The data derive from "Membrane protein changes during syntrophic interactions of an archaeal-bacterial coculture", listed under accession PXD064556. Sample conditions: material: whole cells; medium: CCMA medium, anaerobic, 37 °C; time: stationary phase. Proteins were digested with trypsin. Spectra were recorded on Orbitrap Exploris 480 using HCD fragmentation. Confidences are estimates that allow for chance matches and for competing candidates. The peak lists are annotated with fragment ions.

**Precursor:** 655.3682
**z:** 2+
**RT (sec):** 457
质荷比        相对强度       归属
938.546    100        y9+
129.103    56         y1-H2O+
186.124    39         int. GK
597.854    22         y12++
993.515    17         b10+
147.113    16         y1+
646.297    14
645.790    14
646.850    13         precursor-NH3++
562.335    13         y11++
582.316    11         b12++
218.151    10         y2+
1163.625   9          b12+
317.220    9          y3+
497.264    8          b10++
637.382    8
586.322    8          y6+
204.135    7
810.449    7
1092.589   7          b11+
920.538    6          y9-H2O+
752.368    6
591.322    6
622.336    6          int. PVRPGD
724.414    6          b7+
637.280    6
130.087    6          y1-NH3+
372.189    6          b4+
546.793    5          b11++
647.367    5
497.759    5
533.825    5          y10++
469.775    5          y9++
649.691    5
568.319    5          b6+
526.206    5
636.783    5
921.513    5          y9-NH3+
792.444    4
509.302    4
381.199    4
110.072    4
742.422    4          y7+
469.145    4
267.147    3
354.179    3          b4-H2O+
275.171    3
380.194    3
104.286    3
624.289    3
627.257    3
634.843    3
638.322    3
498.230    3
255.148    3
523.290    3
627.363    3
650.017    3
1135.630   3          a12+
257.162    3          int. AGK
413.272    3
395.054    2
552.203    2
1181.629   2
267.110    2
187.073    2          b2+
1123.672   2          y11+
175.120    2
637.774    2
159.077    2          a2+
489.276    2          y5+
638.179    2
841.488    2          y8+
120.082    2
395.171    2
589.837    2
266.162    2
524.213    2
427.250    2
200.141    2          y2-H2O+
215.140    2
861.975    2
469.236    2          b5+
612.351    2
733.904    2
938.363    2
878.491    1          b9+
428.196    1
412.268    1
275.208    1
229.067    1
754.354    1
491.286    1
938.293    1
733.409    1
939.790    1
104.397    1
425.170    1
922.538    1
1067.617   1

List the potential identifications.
{"DAGKPVRPGDVAK": "confident, 99%"}